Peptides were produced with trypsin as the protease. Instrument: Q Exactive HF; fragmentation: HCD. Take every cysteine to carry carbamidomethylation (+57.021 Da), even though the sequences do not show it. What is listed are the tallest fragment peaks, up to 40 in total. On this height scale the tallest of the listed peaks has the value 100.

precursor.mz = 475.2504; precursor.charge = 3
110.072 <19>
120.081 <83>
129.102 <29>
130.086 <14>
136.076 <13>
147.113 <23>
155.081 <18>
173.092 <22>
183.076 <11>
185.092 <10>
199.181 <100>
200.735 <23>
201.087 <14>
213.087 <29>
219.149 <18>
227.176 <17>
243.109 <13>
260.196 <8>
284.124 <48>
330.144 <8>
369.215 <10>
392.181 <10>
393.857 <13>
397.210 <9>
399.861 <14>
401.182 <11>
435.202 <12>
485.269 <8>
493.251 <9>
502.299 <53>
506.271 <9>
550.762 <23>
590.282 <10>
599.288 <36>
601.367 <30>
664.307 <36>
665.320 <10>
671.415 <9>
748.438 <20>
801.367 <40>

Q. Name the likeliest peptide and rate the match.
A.
  LLPDALHTQCQK (very high, 99%)

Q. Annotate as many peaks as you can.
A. [(199.18, "a2"), (284.12, "int(PDA)"), (801.37, "y6"), (664.31, "y5"), (599.29, "y10²⁺"), (129.10, "y1-H2O"), (213.09, "int(PD)"), (147.11, "y1"), (550.76, "y9²⁺"), (110.07, "immonium H"), (227.18, "b2"), (130.09, "y1-NH3"), (399.86, "y10³⁺"), (435.20, "y3"), (392.18, "y6-H2O²⁺"), (185.09, "int(PD-CO)"), (590.28, "y10-H2O²⁺"), (397.21, "int(LPDA)"), (493.25, "y8²⁺")]